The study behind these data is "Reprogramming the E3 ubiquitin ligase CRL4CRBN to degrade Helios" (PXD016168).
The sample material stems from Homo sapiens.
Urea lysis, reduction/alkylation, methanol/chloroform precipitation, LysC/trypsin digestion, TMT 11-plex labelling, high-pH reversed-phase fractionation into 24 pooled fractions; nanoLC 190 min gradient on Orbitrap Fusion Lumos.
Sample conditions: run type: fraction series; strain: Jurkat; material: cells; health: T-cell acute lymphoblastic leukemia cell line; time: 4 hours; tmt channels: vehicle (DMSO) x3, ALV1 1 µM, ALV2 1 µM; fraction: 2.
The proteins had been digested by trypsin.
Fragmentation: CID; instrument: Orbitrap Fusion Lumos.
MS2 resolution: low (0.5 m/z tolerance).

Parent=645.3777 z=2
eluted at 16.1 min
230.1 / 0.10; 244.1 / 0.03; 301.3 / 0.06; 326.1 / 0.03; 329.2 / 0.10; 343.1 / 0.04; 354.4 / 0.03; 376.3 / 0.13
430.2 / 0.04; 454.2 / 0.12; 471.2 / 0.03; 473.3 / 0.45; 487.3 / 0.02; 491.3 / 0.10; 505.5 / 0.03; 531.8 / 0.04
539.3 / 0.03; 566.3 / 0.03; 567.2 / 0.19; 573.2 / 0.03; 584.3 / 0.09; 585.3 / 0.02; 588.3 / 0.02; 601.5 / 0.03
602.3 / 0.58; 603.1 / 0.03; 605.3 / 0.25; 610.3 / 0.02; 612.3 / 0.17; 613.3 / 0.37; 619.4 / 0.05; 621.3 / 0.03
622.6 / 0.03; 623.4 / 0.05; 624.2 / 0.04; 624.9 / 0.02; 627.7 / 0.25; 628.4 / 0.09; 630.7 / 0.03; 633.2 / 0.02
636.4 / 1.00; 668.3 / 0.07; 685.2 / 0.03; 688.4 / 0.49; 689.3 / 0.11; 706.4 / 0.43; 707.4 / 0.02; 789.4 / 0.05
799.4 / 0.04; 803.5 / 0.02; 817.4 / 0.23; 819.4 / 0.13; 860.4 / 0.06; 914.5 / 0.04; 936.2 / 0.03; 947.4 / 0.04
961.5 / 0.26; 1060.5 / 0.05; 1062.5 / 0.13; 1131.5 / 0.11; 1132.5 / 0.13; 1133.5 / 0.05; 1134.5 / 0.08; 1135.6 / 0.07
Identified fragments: 376.3 (y1 +K[TMT6plex]), 473.3 (y2 +P), 601.5 (y3 +Q), 688.4 (y4 +S), 803.5 (y5 +D), 860.4 (y6 +G), 961.5 (y7 +T), 329.2 (b1 +[TMT6plex]-V), 430.2 (b2 +T), 487.3 (b3 +G), 602.3 (b4 +D), 817.4 (b6 +SQ), 914.5 (b7 +P), 799.4 (b6-H2O), 301.3 (a1), 789.4 (a6), 584.3 (b4-H2O or y3-NH3), 636.4 (precursor-H2O++)
Likeliest peptide: [TMT6plex]-VTGDSQPK[TMT6plex] [0.99]
Monoisotopic mass: 1288.7393 Da
Error: +1.2 ppm
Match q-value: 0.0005
Source protein: Signal recognition particle subunit SRP72 (SRP72, O76094)
Location: 537-544
Species: Homo sapiens
Observed mass: 1288.741 Da
Residues whose order the peaks leave open: none